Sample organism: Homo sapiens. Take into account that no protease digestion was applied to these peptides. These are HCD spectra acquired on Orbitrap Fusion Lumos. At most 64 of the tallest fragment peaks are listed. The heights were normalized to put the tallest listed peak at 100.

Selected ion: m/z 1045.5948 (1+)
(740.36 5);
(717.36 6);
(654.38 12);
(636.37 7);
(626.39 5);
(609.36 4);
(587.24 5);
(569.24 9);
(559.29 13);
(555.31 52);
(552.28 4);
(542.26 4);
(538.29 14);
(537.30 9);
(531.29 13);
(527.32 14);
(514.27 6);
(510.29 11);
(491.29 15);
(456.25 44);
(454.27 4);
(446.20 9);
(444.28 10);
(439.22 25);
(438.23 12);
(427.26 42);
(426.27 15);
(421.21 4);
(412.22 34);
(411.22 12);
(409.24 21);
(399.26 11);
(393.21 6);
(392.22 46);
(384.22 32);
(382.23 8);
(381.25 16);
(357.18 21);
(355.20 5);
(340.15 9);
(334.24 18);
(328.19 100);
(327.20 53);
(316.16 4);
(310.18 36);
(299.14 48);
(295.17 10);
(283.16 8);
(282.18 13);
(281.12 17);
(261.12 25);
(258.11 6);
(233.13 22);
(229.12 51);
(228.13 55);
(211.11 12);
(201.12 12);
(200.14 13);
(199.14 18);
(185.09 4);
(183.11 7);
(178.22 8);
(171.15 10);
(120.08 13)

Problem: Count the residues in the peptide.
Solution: It has 9 residues.

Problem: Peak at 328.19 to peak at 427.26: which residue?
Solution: Here the gap is 99.07, a match for valine (V) with its residue mass of 99.07.

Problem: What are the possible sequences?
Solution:
#1 EVVVQVPYL - high

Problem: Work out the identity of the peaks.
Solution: 201.12 -> a2; 229.12 -> b2; 295.17 -> y2; 327.20 -> internal VVQ; 328.19 -> b3; 392.22 -> y3; 399.26 -> a4; 409.24 -> b4-H2O; 426.27 -> internal VVVQ; 427.26 -> b4; 491.29 -> y4; 527.32 -> a5; 537.30 -> b5-H2O; 538.29 -> b5-NH3; 555.31 -> b5; 626.39 -> a6; 636.37 -> b6-H2O; 654.38 -> b6

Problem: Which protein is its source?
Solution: Rho GTPase-activating protein 45 (ARHGAP45, Q92619), residues 994 to 1002.